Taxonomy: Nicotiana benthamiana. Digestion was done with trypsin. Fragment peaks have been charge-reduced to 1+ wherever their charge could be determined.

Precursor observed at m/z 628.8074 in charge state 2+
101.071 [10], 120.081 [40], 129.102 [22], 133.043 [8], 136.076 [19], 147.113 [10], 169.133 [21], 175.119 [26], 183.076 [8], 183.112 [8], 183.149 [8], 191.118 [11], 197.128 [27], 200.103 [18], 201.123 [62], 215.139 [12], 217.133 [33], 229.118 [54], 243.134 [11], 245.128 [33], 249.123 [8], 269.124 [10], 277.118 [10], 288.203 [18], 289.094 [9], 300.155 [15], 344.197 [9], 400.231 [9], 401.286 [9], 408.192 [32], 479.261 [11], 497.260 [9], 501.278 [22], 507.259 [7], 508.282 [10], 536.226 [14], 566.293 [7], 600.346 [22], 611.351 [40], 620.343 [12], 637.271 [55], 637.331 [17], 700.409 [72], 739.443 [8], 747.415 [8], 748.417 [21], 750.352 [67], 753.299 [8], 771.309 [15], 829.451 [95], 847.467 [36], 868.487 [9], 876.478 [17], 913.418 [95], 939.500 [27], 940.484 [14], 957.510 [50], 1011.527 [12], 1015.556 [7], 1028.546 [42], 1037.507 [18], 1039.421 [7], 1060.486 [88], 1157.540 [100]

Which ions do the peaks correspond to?
175.119 (y(1)); 536.226 (y(4)); 637.271 (y(5)); 750.352 (y(6)); 913.418 (y(7)); 1060.486 (y(8)); 1157.540 (y(9)); 197.128 (b(2)); 344.197 (b(3)); 507.259 (b(4)); 620.343 (b(5)); 169.133 (a(2)); 479.261 (a(4)); 408.192 (PFY internal); 120.081 (imm(F)); 133.043 (imm(C(cam))); 136.076 (imm(Y))

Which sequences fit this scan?
VPFYITC[+57.0215]SNR
Est. probability: 0.99

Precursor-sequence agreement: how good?
With a calculated m/z of 628.8082, the error comes to -1.3 ppm.

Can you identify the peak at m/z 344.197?
That's b(3) at m/z 344.197, in other words the first 3 residues (VPF), charge 1+.